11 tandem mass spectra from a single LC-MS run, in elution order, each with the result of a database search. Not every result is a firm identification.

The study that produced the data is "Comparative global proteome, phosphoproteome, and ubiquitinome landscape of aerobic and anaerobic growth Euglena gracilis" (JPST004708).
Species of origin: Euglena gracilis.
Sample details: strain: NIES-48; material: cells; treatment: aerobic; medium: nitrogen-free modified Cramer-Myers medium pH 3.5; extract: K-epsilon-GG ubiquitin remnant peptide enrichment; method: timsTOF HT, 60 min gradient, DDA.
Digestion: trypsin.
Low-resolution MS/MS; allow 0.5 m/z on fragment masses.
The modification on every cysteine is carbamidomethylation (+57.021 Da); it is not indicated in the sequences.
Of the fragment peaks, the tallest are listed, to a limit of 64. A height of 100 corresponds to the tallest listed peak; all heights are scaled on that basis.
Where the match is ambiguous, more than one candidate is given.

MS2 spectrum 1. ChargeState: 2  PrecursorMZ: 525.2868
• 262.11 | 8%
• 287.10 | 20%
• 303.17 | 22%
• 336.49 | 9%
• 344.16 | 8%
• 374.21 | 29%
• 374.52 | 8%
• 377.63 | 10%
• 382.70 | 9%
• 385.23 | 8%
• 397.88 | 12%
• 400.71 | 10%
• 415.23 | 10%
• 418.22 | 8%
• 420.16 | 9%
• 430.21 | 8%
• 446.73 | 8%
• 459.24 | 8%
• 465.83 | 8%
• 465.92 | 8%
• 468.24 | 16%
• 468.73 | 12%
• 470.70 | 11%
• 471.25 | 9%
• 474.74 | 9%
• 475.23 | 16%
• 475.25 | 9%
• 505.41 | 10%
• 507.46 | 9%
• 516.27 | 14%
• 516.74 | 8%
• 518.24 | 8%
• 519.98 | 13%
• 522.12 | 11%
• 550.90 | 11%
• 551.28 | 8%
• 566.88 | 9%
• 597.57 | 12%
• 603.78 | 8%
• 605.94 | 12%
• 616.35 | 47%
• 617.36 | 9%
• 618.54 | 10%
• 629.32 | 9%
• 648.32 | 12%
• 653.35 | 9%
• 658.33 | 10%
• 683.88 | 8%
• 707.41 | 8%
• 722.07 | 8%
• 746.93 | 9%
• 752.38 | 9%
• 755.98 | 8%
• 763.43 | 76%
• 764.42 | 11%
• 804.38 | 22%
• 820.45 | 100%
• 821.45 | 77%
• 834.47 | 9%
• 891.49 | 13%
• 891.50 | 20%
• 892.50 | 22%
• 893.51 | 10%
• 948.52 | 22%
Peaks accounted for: {"303.17": "y3", "374.21": "y4", "616.35": "y5", "763.43": "y6", "820.45": "y7", "891.50": "y8", "948.52": "y9", "474.74": "y9^2+", "287.10": "b4", "804.38": "b8", "658.33": "b6-18", "516.27": "precursor-18^2+", "617.36": "y5 13C", "764.42": "y6 13C"}
Top candidate: TGAGFK(+114.04)AGVK
How sure: 99%
Residues whose order the peaks leave open: V9-K10

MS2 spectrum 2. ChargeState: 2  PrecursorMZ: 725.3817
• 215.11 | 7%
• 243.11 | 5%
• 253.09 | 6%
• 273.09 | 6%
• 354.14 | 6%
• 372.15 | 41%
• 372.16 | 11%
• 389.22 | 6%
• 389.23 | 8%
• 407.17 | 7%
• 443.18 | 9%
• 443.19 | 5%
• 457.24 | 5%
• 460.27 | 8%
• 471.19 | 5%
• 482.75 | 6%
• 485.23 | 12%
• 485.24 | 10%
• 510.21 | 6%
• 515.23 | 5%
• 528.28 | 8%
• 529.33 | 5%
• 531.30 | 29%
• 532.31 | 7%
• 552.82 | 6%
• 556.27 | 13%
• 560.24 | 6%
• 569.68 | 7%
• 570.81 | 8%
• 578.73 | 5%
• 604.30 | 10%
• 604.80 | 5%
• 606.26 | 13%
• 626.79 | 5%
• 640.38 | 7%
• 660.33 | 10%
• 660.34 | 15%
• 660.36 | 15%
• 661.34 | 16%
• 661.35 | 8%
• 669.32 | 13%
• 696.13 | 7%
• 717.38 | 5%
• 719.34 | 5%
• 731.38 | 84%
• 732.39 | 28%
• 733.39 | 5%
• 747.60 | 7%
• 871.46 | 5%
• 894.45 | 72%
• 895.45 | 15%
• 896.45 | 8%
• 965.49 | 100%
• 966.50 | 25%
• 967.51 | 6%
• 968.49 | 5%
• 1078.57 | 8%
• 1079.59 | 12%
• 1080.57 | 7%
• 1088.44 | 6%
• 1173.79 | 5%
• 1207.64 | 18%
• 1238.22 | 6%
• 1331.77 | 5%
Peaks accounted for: {"389.23": "y2", "460.27": "y3", "531.30": "y4", "660.34": "y5", "731.38": "y6", "894.45": "y7", "965.49": "y8", "1078.57": "y9", "1207.64": "y10", "604.30": "y10^2+", "669.32": "y11^2+", "243.11": "b2", "372.15": "b3", "485.23": "b4", "556.27": "b5", "719.34": "b6", "443.18": "y3-17", "354.14": "b3-18", "215.11": "a2", "457.24": "a4", "528.28": "a5", "532.31": "y4 13C", "732.39": "y6 13C", "895.45": "y7 13C", "966.50": "y8 13C"}
Top candidate: IEELAYAEAAK(+114.04)K
How sure: 95%
Residues whose order the peaks leave open: K11-K12

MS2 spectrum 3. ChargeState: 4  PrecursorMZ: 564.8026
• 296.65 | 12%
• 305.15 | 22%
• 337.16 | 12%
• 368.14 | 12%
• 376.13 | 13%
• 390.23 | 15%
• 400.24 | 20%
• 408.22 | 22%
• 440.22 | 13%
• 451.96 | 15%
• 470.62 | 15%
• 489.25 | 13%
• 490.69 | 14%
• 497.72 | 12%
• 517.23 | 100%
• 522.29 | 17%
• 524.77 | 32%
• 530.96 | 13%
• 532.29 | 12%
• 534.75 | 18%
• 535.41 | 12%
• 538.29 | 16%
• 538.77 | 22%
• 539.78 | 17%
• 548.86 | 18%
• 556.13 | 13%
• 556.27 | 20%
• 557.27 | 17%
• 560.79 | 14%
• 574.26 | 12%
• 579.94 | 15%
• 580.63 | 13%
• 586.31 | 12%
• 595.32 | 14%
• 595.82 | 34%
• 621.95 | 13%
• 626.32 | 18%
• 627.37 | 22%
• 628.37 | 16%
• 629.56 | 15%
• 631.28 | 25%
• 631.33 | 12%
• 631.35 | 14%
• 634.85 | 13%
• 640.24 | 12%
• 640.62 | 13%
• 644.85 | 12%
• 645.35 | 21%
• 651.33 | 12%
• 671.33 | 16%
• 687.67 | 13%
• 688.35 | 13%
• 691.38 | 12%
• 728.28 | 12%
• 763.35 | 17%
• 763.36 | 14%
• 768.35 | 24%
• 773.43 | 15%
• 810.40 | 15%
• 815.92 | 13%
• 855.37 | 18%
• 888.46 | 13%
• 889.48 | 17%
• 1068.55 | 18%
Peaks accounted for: {"305.15": "y3", "517.23": "y5", "631.28": "y6", "768.35": "y7", "855.37": "y8", "626.32": "y12^2+", "556.27": "b5", "627.37": "b6", "538.77": "b11^2+", "595.82": "b12^2+", "644.85": "b13^2+", "400.24": "a4"}
Top candidate: SRLAKASGAYAIVISHNPDTGK
How sure: 99%
Residues whose order the peaks leave open: S1-K5, S7-Y10, P18-D19, T20-K22

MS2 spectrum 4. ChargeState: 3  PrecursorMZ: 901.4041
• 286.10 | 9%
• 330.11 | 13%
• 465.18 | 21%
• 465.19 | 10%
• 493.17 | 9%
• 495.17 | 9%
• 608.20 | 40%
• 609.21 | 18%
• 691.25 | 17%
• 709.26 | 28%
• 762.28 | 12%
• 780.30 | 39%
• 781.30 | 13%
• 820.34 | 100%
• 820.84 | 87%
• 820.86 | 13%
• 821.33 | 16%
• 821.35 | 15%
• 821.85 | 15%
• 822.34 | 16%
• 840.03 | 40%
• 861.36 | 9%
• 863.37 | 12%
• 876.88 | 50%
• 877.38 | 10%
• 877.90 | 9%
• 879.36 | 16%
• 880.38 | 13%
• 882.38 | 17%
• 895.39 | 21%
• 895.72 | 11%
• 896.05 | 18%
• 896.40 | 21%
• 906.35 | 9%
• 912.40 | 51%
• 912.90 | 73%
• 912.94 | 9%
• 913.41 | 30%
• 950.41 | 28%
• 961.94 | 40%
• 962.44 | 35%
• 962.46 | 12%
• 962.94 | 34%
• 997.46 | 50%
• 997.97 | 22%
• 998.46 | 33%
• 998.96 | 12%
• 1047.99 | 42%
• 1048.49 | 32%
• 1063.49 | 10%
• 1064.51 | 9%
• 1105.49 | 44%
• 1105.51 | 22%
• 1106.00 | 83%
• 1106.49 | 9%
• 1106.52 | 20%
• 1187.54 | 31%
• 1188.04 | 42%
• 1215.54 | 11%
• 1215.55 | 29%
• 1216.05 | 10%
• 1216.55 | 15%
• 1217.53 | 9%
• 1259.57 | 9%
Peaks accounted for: {"820.34": "y15^2+", "876.88": "y16^2+", "912.90": "y17^2+", "961.94": "y18^2+", "997.46": "y19^2+", "1047.99": "y20^2+", "1106.00": "y21^2+", "1215.55": "y23^2+", "1259.57": "y24^2+", "840.03": "y24^3+", "330.11": "b5", "493.17": "b6", "608.20": "b7", "709.26": "b8", "780.30": "b9", "879.36": "b10", "950.41": "b11", "1063.49": "b12", "822.34": "y7-17", "691.25": "b8-18", "762.28": "b9-18", "861.36": "b10-18", "465.18": "a6", "895.72": "precursor-18^3+", "609.21": "b7 13C", "781.30": "b9 13C"}
Top candidate: GGASGYDTAVALPASGDDEEYAKENSK
How sure: 90%
Residues whose order the peaks leave open: G1-A3, P13-K27

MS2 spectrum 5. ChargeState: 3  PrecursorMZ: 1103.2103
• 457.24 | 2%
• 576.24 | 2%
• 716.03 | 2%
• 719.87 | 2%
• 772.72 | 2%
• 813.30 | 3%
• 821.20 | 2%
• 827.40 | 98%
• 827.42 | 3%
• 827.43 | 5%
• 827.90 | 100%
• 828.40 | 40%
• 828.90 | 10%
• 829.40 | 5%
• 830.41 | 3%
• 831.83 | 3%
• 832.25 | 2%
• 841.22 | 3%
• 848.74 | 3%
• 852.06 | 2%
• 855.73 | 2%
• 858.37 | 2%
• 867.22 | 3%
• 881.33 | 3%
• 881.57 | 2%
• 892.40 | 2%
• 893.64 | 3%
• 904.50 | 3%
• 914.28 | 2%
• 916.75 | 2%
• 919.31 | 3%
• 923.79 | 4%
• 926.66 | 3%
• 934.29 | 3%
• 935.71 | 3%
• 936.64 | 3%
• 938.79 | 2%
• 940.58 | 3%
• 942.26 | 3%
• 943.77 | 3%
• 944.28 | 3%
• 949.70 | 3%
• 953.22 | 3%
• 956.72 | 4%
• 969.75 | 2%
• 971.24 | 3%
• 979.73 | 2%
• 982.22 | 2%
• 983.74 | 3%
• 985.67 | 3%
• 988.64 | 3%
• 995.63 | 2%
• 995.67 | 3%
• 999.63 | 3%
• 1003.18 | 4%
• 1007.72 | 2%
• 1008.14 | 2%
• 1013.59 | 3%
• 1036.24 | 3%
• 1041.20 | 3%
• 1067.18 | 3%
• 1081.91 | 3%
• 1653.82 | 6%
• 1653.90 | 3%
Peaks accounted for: {"1653.82": "b14", "827.40": "b14^2+"}
Top candidate: VDKKIVPRECNPCGCTGSEVSSVFIFPPK
How sure: 60%

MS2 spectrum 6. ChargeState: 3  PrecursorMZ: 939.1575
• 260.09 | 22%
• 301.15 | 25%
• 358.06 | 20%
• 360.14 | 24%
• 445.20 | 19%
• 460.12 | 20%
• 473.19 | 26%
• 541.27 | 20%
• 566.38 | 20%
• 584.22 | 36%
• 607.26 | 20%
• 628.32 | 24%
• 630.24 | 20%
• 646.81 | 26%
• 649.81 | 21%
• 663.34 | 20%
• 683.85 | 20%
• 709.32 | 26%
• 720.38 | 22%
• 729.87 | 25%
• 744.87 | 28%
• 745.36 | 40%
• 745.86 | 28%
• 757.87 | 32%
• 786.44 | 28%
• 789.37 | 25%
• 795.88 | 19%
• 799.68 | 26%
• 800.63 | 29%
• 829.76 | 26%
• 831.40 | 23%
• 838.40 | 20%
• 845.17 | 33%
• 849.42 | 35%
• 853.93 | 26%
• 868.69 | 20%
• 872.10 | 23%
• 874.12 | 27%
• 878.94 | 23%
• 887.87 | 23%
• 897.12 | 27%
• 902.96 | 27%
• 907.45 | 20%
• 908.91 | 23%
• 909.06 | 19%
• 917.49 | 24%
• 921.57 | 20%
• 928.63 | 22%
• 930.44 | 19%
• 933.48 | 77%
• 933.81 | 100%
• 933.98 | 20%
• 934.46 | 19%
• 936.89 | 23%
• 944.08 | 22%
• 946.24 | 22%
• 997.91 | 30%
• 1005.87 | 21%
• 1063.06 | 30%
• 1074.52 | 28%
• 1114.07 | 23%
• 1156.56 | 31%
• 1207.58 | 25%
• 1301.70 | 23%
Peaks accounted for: {"541.27": "y5", "628.32": "y6", "1301.70": "y12", "745.36": "y14^2+", "902.96": "y17^2+", "829.76": "y23^3+", "607.26": "b11^2+", "757.87": "b14^2+", "831.40": "b15^2+", "933.48": "precursor-18^3+"}
Top candidate: EAEIKNGRLAMIGMFGLEVQSHVTGK
How sure: 90%
Residues whose order the peaks leave open: E1-E3, I4-L9, A10-M11, G13-M14, G16-Q20, H22-K26

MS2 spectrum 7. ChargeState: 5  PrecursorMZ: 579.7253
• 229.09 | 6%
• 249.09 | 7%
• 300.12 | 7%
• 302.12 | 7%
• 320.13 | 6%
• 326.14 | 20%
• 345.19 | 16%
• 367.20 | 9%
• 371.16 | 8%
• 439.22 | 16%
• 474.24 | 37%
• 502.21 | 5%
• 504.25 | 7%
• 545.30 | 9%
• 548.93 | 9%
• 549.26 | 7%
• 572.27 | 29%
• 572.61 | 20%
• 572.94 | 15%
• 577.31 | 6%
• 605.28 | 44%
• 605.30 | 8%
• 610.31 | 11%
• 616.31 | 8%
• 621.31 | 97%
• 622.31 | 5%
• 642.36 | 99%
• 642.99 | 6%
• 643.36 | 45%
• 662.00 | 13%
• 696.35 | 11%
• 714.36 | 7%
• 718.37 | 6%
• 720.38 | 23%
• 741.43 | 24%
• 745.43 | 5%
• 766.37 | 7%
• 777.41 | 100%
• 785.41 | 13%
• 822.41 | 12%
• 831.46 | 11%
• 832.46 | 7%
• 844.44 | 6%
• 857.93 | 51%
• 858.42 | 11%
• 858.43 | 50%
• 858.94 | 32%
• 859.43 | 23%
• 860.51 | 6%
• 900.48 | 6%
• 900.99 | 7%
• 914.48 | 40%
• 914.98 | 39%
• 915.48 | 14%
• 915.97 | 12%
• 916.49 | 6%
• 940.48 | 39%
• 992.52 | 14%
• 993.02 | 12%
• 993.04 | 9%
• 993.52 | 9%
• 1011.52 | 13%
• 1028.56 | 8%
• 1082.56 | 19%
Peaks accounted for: {"545.30": "y5", "642.36": "y6", "741.43": "y7", "371.16": "y7^2+", "474.24": "b4", "302.12": "b5^2+", "548.93": "b14^3+", "857.93": "b15^2+", "572.61": "b15^3+", "914.48": "b16^2+", "610.31": "b16^3+", "992.52": "b18^2+", "300.12": "y3-17", "822.41": "b14^2+ or y8-18"}
Top candidate: MRVSEVYHGRLAMLAIVGAVVPDILGK
How sure: 99%
Residues whose order the peaks leave open: M1-S4, V6-L14, V17-G18, A19-V20, D23-K27

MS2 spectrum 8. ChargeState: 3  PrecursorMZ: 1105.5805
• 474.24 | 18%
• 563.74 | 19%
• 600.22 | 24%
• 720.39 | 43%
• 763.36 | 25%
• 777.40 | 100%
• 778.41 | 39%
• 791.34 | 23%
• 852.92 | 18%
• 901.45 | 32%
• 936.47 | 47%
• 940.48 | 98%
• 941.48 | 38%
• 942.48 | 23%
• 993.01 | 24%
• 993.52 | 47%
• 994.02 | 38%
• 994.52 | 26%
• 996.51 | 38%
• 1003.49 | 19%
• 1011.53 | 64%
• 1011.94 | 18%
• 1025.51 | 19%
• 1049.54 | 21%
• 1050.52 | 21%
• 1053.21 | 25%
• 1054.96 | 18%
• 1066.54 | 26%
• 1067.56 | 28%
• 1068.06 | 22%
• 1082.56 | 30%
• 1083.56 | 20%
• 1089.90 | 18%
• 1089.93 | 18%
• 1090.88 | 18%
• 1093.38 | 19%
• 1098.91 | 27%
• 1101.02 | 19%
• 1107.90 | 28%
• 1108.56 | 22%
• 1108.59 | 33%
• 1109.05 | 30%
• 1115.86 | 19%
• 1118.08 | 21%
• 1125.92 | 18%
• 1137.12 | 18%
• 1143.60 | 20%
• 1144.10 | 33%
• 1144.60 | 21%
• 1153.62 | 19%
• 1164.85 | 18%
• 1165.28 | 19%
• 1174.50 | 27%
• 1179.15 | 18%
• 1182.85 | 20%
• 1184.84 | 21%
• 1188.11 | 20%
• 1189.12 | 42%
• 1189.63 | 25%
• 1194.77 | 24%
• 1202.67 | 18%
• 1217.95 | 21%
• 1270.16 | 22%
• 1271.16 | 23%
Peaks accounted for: {"474.24": "y4", "720.39": "y6", "777.40": "y7", "940.48": "y8", "1011.53": "y9", "1082.56": "y10", "791.34": "b7", "1066.54": "b20^2+", "1188.11": "b23^2+", "1179.15": "b23-18^2+", "763.36": "a7", "901.45": "b17^2+ or b8-18", "936.47": "b18^2+ or y17^2+", "993.01": "b19^2+ or y18^2+", "1143.60": "b22-18^2+ or b11-18", "778.41": "y7 13C", "941.48": "y8 13C", "1083.56": "y10 13C"}
Top candidate: GIWYEAAQNAGIGLKEVAIFTAAYGVFEVAR
How sure: 90%
Residues whose order the peaks leave open: G1-A7, Q8-F20, V26-F27, E28-R31

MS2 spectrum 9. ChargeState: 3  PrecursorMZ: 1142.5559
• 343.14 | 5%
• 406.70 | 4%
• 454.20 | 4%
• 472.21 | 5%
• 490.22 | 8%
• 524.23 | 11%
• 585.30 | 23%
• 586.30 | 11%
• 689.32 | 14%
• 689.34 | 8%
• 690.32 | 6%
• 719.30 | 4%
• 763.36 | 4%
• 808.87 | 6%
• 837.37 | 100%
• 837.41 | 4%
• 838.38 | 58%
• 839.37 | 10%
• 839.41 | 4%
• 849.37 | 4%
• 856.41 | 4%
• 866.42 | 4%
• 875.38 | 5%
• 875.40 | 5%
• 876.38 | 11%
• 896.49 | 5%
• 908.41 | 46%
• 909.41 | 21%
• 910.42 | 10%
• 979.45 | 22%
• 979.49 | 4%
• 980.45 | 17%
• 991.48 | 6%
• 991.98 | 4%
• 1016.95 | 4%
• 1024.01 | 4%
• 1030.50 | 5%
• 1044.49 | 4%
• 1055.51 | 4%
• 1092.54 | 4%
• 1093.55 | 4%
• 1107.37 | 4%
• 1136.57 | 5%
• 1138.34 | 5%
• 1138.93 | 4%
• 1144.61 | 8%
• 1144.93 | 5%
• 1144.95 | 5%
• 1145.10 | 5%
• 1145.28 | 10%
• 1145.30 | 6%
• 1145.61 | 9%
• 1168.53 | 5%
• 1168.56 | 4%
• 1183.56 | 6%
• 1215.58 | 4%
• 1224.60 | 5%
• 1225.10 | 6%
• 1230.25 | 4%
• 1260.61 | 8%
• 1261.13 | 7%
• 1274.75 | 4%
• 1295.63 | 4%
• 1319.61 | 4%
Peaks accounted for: {"524.23": "y3", "837.37": "y6", "908.41": "y7", "979.45": "y8", "1092.54": "y9", "490.22": "b4", "689.32": "b6", "875.38": "b8", "808.87": "b16^2+", "472.21": "b4-18", "1044.49": "b10-17", "909.41": "y7 13C", "1093.55": "y9 13C"}
Top candidate: GVWFQAGESVDAAQLGLYFM(+15.99)FLAAPSEYWR
How sure: 90%
Residues whose order the peaks leave open: G1-F4, Q5-A6, G7-E8, S9-G16, L17-F21, P25-E27, Y28-R30

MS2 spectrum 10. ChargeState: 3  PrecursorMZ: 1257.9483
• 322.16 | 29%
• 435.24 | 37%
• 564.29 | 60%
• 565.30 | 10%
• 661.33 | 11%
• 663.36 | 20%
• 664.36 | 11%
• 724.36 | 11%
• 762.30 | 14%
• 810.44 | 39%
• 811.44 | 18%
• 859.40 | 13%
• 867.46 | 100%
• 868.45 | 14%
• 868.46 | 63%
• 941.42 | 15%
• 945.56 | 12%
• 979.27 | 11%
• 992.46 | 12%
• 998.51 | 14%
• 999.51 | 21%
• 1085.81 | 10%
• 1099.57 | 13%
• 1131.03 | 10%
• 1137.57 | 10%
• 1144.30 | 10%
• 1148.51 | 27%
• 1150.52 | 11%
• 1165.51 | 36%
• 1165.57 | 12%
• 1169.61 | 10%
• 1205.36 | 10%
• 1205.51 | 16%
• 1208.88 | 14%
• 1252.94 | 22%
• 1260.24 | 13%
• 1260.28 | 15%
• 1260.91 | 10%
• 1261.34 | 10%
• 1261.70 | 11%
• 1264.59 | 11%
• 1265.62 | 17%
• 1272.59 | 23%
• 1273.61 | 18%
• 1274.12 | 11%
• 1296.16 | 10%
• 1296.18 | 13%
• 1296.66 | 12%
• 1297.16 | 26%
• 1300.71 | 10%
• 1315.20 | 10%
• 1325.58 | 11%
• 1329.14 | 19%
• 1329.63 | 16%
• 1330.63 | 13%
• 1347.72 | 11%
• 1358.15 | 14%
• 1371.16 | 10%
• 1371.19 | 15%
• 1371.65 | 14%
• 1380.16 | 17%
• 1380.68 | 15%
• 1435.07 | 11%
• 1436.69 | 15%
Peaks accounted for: {"322.16": "y2", "435.24": "y3", "564.29": "y4", "663.36": "y5", "810.44": "y6", "867.46": "y7", "1165.51": "b10", "941.42": "b17^2+", "992.46": "b18^2+", "1272.59": "b22^2+", "1329.14": "b23^2+", "565.30": "y4 13C", "664.36": "y5 13C", "811.44": "y6 13C", "868.45": "y7 13C"}
Top candidate: EGYTYFGFSLPFSGSQITWFEVLTM(+15.99)GFVEIFR
How sure: 60%
Next best: EGYTYFGFSLPFSGSQITW(+15.99)FEVLTMGFVEIFR (25%); EGYTYFGFSLP(+15.99)FSGSQITWFEVLTMGFVEIFR (5%)

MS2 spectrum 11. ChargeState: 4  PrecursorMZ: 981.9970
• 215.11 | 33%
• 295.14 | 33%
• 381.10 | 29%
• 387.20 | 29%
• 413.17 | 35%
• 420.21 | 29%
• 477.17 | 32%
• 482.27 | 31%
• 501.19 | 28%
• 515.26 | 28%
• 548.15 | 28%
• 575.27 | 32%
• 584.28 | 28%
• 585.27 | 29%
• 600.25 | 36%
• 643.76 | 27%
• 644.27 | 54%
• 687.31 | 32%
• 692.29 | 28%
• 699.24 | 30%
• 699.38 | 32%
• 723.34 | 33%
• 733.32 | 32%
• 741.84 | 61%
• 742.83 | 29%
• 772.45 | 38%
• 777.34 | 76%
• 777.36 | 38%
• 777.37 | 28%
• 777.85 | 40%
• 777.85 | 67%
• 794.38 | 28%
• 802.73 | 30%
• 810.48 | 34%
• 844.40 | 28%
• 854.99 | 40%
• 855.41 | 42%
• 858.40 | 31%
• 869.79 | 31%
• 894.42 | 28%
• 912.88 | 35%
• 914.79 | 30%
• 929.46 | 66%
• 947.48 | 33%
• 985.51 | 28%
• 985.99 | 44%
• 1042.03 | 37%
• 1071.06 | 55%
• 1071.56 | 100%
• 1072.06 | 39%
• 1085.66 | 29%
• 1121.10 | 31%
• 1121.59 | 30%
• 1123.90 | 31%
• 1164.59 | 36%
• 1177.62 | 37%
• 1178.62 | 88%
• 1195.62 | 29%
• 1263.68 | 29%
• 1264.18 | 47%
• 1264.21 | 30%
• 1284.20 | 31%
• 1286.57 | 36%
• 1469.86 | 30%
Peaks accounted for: {"584.28": "y4", "985.51": "y16^2+", "1042.03": "y17^2+", "1071.06": "y18^2+", "1121.10": "y19^2+", "1177.62": "y20^2+", "1263.68": "y22^2+", "1286.57": "b11", "643.76": "b11^2+", "501.19": "b5-18", "1178.62": "b22-18^2+"}
Top candidate: SCGITSEFQLYITALTGLIFSAVLFFAGWFHYHK
How sure: 90%
Residues whose order the peaks leave open: S1-Y11, T13-A14, I19-F30, H31-K34